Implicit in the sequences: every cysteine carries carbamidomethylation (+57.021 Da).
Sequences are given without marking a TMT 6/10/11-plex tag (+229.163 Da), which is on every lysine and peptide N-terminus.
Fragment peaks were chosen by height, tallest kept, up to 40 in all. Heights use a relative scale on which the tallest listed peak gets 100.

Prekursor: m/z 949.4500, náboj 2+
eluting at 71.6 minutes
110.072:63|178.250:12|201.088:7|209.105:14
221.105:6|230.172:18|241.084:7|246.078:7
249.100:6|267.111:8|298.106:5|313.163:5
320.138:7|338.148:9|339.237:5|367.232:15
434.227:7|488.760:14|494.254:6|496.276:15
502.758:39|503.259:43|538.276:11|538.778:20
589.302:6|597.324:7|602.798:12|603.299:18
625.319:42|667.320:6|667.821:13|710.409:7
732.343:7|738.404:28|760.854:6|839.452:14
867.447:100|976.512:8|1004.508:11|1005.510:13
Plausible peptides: {"HEELEHAEEEGVNF": 0.99}
Modified residues: only the fixed ones
Formula: C79[13C]4H121N20[15N]O30
Calculated mass: 1896.8693 Da
Precursor error: +8.5 ppm
Matched intensity: 66%
Cleavages seen: 9 of 13
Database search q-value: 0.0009
From protein: Glutamate synthase (NADPH), homotetrameric (Dhaf_3501, B8FQ58)
Taxon: Desulfitobacterium hafniense
Observed mass: 1896.885 Da
Peptide ends: one end was not made by the enzyme
What each peak is: 110.072 imm. H, 201.088 int AE, 209.105 int HA, 230.172 intact tag, 249.100 int EH-H2O, 267.111 int EH, 320.138 int EHA-H2O, 338.148 int EHA, 339.237 a1, 367.232 b1, 496.276 b2, 538.276 b7++, 597.324 a3, 602.798 b8++, 625.319 b3, 667.320 b9++, 710.409 a4, 738.404 b4, 839.452 a5, 867.447 b5, 976.512 a6, 1004.508 b6, 1005.510 b6 M+1

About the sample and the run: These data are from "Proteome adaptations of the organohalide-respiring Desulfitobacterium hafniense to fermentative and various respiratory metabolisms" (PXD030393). The sample is from Desulfitobacterium hafniense DCB-2. Proteolysis was carried out with trypsin. Fragmentation: HCD; instrument: Orbitrap Fusion Lumos.